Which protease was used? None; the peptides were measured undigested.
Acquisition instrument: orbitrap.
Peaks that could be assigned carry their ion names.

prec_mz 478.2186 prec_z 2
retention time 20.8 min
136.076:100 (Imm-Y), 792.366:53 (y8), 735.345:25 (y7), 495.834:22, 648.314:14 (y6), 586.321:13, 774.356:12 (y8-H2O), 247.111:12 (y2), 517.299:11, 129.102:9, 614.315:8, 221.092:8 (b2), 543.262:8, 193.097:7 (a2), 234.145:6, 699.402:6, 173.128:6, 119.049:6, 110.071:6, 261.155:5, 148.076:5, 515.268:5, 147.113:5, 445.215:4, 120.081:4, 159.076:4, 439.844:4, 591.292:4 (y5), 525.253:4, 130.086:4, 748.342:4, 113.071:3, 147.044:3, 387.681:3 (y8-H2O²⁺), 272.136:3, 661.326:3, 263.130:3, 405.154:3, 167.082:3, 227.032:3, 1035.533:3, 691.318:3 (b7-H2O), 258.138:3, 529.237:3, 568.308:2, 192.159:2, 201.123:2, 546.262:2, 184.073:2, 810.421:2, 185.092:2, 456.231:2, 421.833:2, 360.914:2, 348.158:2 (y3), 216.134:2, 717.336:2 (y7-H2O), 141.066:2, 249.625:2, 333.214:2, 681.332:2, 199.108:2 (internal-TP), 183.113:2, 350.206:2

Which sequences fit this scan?
YGSGSRTPM [very strong, 99%]

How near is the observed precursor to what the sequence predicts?
Since the calculated m/z is 478.2187, the error works out to -0.3 ppm.

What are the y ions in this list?
y2, y3, y5, y6, y7 and y8.

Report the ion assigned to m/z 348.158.
Ion: y3. m/z: 348.158. Corresponds to the last 3 residues (TPM), charge 1+.

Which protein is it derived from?
Transcription elongation factor SPT5 (SUPT5H, O00267), residues 778 to 786.